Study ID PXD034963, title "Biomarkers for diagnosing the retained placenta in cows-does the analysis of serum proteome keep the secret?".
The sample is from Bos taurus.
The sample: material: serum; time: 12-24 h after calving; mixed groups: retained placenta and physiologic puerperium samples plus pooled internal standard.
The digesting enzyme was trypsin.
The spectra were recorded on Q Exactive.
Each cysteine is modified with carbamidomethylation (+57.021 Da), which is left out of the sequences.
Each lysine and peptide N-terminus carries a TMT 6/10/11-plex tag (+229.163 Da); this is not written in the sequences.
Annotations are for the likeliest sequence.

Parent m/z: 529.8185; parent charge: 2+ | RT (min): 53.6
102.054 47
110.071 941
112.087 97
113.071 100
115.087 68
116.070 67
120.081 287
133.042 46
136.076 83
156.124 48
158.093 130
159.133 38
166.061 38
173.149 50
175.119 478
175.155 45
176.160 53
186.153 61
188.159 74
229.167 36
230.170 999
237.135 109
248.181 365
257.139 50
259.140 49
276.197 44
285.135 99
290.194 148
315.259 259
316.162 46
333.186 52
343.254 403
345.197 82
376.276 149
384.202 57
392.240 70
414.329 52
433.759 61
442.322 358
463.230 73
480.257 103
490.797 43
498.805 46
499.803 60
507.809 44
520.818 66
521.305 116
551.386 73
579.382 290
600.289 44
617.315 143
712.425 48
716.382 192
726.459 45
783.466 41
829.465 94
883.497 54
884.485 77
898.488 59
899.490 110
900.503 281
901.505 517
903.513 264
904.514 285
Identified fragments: 175.119 y(1); 333.186 y(3); 480.257 y(4); 617.315 y(5); 716.382 y(6); 343.254 b(1); 442.322 b(2); 579.382 b(3); 783.466 b(5); 392.240 b(5)++; 158.093 y(1)-NH3; 259.140 y(2)-NH3; 316.162 y(3)-NH3; 463.230 y(4)-NH3; 600.289 y(5)-NH3; 433.759 b(6)-H2O++; 315.259 a(1); 414.329 a(2); 551.386 a(3); 520.818 precursor-H2O++; 521.305 precursor-NH3++; 237.135 internal-VH; 257.139 internal-HF-CO; 285.135 internal-HF; 384.202 internal-VHF; 110.071 imm H; 112.087 imm R-NH3; 120.081 imm F; 230.170 intact tag
Top hit: IVHFGTR
Confidence in the match: very high
Modified residues: only the fixed ones; Molecular formula: C46[13C]4H80N13[15N]O11; Calculated mass: 1057.6236 Da; Source protein: Complement component 5 (C5, A0A0F6QMJ3); Position in protein: 509-515; Neutral mass: 1057.622 Da; Stretches of unproven order: none